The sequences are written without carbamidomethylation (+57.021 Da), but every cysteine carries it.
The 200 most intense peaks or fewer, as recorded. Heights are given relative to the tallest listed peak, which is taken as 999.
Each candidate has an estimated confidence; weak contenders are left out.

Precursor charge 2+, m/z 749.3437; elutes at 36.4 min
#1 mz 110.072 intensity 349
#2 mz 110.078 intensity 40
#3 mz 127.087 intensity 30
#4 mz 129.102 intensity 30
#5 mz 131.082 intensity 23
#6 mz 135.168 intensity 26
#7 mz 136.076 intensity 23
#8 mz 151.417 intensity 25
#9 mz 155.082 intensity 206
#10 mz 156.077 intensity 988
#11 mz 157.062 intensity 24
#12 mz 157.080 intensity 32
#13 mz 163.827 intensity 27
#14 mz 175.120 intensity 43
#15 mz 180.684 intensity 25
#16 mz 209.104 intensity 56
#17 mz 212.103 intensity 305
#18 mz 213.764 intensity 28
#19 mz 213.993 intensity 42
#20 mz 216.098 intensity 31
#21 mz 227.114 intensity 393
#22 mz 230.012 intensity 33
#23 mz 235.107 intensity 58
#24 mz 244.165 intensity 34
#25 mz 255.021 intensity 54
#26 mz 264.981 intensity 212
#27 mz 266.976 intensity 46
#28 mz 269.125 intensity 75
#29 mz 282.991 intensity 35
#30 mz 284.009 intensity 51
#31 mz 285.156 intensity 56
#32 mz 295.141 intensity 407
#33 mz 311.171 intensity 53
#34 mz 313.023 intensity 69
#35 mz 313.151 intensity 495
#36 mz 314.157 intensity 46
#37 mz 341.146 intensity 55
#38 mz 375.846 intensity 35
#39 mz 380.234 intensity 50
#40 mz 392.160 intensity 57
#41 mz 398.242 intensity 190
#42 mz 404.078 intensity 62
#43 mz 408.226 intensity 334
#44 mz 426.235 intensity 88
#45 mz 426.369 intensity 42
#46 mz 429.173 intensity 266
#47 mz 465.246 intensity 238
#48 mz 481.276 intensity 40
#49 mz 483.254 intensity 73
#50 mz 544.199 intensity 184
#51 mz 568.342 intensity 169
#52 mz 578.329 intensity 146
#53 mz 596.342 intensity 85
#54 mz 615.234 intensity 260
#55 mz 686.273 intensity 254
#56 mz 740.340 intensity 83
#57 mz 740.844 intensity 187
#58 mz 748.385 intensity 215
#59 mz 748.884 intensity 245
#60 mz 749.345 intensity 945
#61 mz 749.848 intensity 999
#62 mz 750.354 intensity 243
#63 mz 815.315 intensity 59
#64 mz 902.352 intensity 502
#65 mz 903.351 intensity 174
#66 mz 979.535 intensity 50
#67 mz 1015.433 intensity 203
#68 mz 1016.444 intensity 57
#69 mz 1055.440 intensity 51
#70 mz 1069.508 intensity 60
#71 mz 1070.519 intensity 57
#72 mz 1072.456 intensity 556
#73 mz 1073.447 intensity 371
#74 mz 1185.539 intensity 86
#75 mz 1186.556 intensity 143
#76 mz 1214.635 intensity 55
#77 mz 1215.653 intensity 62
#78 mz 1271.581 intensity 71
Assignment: PGGTLGLSEAADSDAH
Assignment confidence: 99%
Formula: C61H96N18O26 | Precursor mass error: -1.0 ppm | Protein: 182 kDa tankyrase-1-binding protein (TNKS1BP1, Q9C0C2) | Precursor neutral mass: 1496.673 Da
Interpreted peaks:
749.848  p 2+ isotope
156.077  y1
749.345  p 2+
1072.456  y11
902.352  y9
313.151  b4
295.141  b4-H2O
227.114  y2
110.072  H immonium
408.226  b5-H2O
212.103  b3
429.173  y4
615.234  y6
686.273  y7
750.354  p 2+ 2nd isotope
465.246  b6-H2O
155.082  b2
1015.433  y10
398.242  a5
544.199  y5
903.351  y9 isotope
568.342  a7
578.329  b7-H2O
426.235  b5
1185.539  y12
596.342  b7
740.340  p-H2O 2+
483.254  b6
1271.581  b14
1069.508  b12
815.315  y8
1016.444  y10 isotope
1070.519  b12 isotope
209.104  y2-H2O
285.156  a4
314.157  b4 isotope
157.080  y1 isotope
216.098  internal-GGT
127.087  a2

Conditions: Derived from Homo sapiens. Fragmentation used: HCD.